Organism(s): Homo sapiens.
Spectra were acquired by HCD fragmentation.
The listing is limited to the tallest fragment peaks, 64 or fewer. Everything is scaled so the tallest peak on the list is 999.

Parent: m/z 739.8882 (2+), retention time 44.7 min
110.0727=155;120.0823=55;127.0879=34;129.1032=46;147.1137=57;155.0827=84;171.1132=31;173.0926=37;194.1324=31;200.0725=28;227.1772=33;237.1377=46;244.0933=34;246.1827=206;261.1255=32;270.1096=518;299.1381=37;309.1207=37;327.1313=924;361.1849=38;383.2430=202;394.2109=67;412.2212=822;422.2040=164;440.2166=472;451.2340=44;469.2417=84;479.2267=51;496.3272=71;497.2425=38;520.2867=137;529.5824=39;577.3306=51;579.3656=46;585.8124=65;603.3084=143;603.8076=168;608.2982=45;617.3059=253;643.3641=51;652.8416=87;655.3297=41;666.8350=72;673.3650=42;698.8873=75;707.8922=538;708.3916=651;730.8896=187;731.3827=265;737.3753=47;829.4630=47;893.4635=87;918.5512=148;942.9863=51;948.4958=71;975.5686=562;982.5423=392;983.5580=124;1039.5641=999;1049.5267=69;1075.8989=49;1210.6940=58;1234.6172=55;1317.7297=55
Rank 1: PGDGIGPELM(+15.99)LHVK
ID confidence: 0.99
Elemental formula: C65H107N17O20S | Monoisotopic mass: 1477.7599 Da | Error: +1.3 ppm | Bond coverage: 10 of 13 | Taxon: Homo sapiens | Order not fixed by the main ion series: P1-G2, P7-L9
Fragment ions:
110.0727,H immonium
127.0879,a2
129.1032,y1-H2O
147.1137,y1
155.0827,b2
171.1132,internal-GI
237.1377,internal-HV
246.1827,y2
270.1096,b3
299.1381,a4
309.1207,b4-H2O
327.1313,b4
383.2430,y3
412.2212,a5
422.2040,b5-H2O
440.2166,b5
469.2417,a6
479.2267,b6-H2O
496.3272,y4
497.2425,b6
520.2867,y9(2+)
579.3656,y5-CH4SO
608.2982,b12-H2O(2+)
617.3059,b12(2+)
643.3641,y5
666.8350,b13(2+)
707.8922,precursor-CH4SO(2+)
708.3916,precursor-CH4SO(2+)+i
730.8896,precursor-H2O(2+)
731.3827,precursor-NH3(2+)
918.5512,y8-CH4SO
975.5686,y9-CH4SO
982.5423,y8
1039.5641,y9
1317.7297,y13-CH4SO